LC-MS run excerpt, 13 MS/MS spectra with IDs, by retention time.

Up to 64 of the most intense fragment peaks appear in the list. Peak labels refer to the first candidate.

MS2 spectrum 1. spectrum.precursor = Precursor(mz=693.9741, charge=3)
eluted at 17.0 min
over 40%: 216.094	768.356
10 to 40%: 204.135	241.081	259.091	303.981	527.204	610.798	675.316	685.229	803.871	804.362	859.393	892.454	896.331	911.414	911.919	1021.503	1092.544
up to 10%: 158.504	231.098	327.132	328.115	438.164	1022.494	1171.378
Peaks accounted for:
892.454,y8
1021.503,y9
1092.544,y10
610.798,y12^2+
675.316,y13^2+
768.356,y15^2+
803.871,y16^2+
911.414,y18^2+
259.091,b2
859.393,y17-17^2+
241.081,b2-18
328.115,b3-18
527.204,b5-18
231.098,a2
911.919,y18^2+ isotope
Putative peptide: EESQAGEEGAAEGTSETNKR
Probability correct: 90%
Competing matches: -
PTMs: none

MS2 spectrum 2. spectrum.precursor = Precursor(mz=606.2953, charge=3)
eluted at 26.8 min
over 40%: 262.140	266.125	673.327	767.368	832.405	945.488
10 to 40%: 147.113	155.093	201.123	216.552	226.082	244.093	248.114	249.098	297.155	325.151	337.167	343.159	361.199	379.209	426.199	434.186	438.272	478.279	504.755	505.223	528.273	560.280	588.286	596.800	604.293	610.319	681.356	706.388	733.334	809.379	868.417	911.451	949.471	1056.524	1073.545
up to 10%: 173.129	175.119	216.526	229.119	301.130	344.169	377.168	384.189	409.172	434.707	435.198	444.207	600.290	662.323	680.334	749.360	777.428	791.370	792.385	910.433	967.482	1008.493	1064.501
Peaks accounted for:
147.113,y1
767.368,y6
384.189,y6^2+
868.417,y7
434.707,y7^2+
967.482,y8
749.360,y6-18
426.199,y7-17^2+
1064.501,y9-17
600.290,precursor-18^3+
325.151,internal ENV-18
343.159,internal ENV
444.207,internal ENVT
Putative peptide: VHC[Carbamidomethyl]LPENVTPEEQHK
Probability correct: 90%
Competing matches: -
PTMs: carbamidomethylation on C3

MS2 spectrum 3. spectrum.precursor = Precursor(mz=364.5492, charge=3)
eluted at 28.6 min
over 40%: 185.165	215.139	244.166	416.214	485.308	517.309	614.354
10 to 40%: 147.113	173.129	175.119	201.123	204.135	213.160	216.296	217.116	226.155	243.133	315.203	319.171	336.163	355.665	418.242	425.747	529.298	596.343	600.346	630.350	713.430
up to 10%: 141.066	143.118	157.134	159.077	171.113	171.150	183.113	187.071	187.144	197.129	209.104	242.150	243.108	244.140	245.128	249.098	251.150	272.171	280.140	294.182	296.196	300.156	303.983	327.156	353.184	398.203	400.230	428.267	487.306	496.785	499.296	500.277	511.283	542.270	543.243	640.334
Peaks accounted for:
175.119,y1
272.171,y2
400.230,y3
499.296,y4
600.346,y5
713.430,y6
425.747,y7^2+
496.785,y9^2+
171.113,b2
242.150,b3
143.118,a2
Putative peptide: VAAHLTVQPR
Probability correct: 90%
Competing matches: -
PTMs: none

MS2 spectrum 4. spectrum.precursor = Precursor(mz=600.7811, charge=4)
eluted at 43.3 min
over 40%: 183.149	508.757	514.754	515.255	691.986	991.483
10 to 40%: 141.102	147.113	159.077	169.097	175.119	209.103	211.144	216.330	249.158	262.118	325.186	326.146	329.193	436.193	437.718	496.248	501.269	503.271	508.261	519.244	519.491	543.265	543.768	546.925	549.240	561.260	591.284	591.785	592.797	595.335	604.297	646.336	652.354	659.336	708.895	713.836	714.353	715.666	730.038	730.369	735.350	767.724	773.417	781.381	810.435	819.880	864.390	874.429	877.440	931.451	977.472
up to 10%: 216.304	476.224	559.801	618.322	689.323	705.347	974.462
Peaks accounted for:
175.119,y1
604.297,y5
735.350,y6
864.390,y7
977.472,y8
713.836,y13^2+
476.224,y13^3+
819.880,y15^2+
546.925,y15^3+
691.986,y20^3+
715.666,y21^3+
561.260,y22^4+
159.077,b2
Putative peptide: ASPAPGSGHPDGPGTHLEMNSLDR
Probability correct: 90%
Competing matches: -
PTMs: none
Probably co-isolated: GGGPGPMGLM[Oxidation]GPR, charge 2, m/z 600.29; its peaks: b5 326.146, y3 329.193, y6 646.336, y8 874.429, y9 931.451

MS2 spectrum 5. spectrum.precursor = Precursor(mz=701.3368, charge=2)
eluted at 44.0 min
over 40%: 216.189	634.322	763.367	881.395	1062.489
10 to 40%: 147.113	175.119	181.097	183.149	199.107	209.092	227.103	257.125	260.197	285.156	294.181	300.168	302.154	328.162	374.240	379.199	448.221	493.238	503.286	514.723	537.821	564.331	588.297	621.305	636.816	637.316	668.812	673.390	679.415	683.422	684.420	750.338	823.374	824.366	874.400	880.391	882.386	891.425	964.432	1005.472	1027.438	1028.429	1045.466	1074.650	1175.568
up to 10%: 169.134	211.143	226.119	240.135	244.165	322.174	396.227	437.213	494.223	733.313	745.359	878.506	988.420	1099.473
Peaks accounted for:
147.113,y1
260.197,y2
374.240,y3
503.286,y4
634.322,y5
763.367,y6
891.425,y7
1005.472,y8
1062.489,y9
1175.568,y10
636.816,y11^2+
227.103,b2
1028.429,b9
745.359,y6-18
874.400,y7-17
437.213,y7-18^2+
1045.466,y9-17
209.092,b2-18
322.174,b3-18
379.199,b4-18
493.238,b5-18
494.223,b5-17
621.305,b6-18
750.338,b7-18
199.107,a2
183.149,internal PI-28
211.143,internal PI
285.156,internal IGN
637.316,y11^2+ isotope
Putative peptide: EPIGNQEMENLK
Probability correct: 99%
Competing matches: -
PTMs: none

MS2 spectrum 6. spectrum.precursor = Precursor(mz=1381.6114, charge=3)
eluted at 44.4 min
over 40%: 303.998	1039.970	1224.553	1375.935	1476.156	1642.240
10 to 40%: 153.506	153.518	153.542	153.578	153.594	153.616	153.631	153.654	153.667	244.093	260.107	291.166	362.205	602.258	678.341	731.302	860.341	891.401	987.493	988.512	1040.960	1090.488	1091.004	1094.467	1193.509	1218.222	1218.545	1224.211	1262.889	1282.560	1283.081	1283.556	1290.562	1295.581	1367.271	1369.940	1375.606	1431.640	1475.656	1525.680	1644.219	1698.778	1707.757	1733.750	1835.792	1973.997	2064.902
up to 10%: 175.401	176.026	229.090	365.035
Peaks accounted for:
291.166,y3
362.205,y4
678.341,y7
1283.556,y12
891.401,y16^2+
1039.970,y19^2+
1090.488,y20^2+
1218.545,y22^2+
1282.560,y23^2+
1475.656,y26^2+
1642.240,y29^2+
260.107,b2
602.258,b5
731.302,b6
860.341,b7
1094.467,b9
1193.509,b10
1707.757,b14
1835.792,b15
2064.902,b17
1375.606,precursor-18^3+
1375.935,precursor-17^3+
244.093,internal DQ
1476.156,y26^2+ isotope
Putative peptide: MQVDQEEPHVEEQQQQTPAENRVESEEMETSQAGSK
Probability correct: 90%
Competing matches: -
PTMs: none

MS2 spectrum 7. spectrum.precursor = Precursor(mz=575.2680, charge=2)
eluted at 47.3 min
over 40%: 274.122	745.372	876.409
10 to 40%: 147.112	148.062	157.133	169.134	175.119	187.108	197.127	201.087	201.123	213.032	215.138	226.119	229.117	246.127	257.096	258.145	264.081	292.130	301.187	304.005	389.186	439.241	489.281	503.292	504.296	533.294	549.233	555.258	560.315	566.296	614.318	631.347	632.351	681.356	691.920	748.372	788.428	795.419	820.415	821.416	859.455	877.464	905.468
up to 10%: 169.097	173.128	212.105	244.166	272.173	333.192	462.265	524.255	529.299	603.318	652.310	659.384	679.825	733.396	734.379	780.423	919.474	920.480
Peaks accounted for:
147.112,y1
533.294,y5
745.372,y7
876.409,y8
274.122,b2
258.145,y5-18^2+
246.127,a2
Putative peptide: LC[Carbamidomethyl]MPDASEVK
Probability correct: 90%
Competing matches: -
PTMs: carbamidomethylation on C2

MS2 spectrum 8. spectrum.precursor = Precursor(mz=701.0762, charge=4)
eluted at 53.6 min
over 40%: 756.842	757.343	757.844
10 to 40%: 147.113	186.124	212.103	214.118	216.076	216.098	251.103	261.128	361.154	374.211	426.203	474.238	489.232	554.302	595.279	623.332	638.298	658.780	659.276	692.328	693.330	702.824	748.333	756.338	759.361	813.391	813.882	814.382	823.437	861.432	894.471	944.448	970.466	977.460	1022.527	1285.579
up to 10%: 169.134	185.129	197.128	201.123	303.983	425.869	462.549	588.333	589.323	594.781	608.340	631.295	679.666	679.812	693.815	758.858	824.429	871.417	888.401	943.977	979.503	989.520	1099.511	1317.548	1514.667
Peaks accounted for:
147.113,y1
608.340,y5
823.437,y7
970.466,y8
1099.511,y9
1285.579,y11
212.103,b4^2+
631.295,b6
977.460,b9
489.232,b9^2+
594.781,b11^2+
638.298,b12^2+
425.869,b12^3+
693.815,b13-17^2+
595.279,b11^2+ isotope
Putative peptide: HSTPHAAFQPNSQIGEEM[Oxidation]SQNSFIK
Probability correct: 90%
Competing matches: -
PTMs: oxidation on M18

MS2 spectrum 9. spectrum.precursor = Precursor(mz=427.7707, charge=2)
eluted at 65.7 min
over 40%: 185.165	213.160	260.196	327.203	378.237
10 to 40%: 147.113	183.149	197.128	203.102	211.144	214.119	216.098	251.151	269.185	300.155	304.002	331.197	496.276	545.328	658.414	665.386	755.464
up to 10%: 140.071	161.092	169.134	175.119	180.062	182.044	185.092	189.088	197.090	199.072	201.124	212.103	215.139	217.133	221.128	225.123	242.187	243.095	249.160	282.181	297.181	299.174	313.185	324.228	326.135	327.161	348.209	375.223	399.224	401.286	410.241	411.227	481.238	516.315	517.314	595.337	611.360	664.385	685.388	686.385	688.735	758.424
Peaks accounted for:
147.113,y1
260.196,y2
375.223,y3
545.328,y5
658.414,y6
755.464,y7
378.237,y7^2+
197.128,b2
242.187,y2-18
169.134,a2
399.224,internal LGLD
496.276,internal PLGLD
Putative peptide: VPLGLDLK
Probability correct: 99%
Competing matches: -
PTMs: none

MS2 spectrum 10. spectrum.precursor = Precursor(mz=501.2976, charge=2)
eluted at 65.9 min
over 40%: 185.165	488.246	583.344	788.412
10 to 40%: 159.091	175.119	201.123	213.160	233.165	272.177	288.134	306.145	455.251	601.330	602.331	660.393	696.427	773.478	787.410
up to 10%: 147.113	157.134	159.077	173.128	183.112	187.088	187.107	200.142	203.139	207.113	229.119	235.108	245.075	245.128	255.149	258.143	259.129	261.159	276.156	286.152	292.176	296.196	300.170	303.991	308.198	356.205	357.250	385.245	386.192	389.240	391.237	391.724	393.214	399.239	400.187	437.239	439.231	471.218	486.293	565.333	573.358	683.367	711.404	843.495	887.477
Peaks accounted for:
147.113,y1
276.156,y2
389.240,y3
573.358,y5
660.393,y6
773.478,y7
229.119,b2
258.143,y2-18
259.129,y2-17
201.123,a2
Putative peptide: EVISALLEK
Probability correct: 90%
Competing matches: -
PTMs: none
Probably co-isolated: LVWIPSER, charge 2, m/z 500.29; its peaks: y1 175.119, b2 213.160, b3 399.239, y4 488.246, y5 601.330, y6 787.410

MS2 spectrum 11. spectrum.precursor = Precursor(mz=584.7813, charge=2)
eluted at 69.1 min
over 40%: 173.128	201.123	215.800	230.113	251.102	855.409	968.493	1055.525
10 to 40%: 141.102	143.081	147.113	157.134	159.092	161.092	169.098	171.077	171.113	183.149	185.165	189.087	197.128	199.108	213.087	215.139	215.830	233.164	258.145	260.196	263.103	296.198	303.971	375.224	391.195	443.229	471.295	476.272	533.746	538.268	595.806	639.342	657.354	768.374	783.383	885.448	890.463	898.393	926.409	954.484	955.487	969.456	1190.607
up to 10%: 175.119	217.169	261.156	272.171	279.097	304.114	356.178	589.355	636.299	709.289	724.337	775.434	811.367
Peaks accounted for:
147.113,y1
375.224,y3
476.272,y4
589.355,y5
775.434,y6
890.463,y7
279.097,b2
258.145,y2-18
251.102,a2
159.092,imm W
Putative peptide: DYDWITVEK
Probability correct: 99%
Competing matches: -
PTMs: none
Probably co-isolated: LSISETYDLK, charge 2, m/z 584.81; its peaks: b2 201.123, y2 260.196, y6 768.374, y7 855.409, y8 968.493, y9 1055.525

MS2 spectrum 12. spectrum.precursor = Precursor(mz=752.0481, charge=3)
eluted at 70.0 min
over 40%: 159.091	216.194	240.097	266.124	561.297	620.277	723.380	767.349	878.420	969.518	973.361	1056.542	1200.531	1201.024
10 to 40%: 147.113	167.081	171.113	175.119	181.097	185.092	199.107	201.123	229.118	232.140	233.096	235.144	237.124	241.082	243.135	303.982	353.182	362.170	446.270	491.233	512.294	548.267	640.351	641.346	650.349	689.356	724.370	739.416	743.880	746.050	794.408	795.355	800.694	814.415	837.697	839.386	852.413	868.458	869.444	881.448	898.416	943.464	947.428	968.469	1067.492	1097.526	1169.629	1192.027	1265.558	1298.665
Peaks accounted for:
175.119,y1
512.294,y4
640.351,y5
739.416,y6
868.458,y7
969.518,y8
1056.542,y9
1169.629,y10
1298.665,y11
869.444,y15-18^2+
240.097,b2-17
353.182,b3-17
839.386,b7-18
1067.492,b9-18
746.050,precursor-18^3+
Putative peptide: QQLEEQTVELSTEVQSLHR
Probability correct: 99%
Competing matches: -
PTMs: none

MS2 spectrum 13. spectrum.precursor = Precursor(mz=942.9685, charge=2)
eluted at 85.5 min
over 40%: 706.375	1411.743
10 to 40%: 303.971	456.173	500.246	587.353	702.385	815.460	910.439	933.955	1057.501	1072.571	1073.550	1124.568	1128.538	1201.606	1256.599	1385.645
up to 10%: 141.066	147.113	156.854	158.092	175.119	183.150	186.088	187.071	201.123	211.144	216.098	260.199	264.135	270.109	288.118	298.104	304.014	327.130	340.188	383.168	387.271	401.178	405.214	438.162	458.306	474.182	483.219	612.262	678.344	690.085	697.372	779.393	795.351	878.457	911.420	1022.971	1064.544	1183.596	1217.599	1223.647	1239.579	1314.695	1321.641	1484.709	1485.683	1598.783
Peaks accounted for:
175.119,y1
387.271,y3
458.306,y4
587.353,y5
702.385,y6
815.460,y7
1072.571,y9
1201.606,y10
1314.695,y11
1411.743,y12
706.375,y12^2+
288.118,b3
474.182,b5
158.092,y1-17
1183.596,y10-18
697.372,y12-18^2+
141.066,b2-18
270.109,b3-18
327.130,b4-18
456.173,b5-18
795.351,b8-18
933.955,precursor-18^2+
183.150,internal PL-28
187.071,internal EG
211.144,internal PL
340.188,internal EPL
Putative peptide: GTEGEPLEEQLDEALVR
Probability correct: 90%
Competing matches: -
PTMs: none

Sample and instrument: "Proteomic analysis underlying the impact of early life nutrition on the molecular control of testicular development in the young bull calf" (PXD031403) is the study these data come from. The sample is from Bos taurus. The sample: material: testes parenchyma. Enzymatic digestion was performed using trypsin. Acquired on Q Exactive with HCD.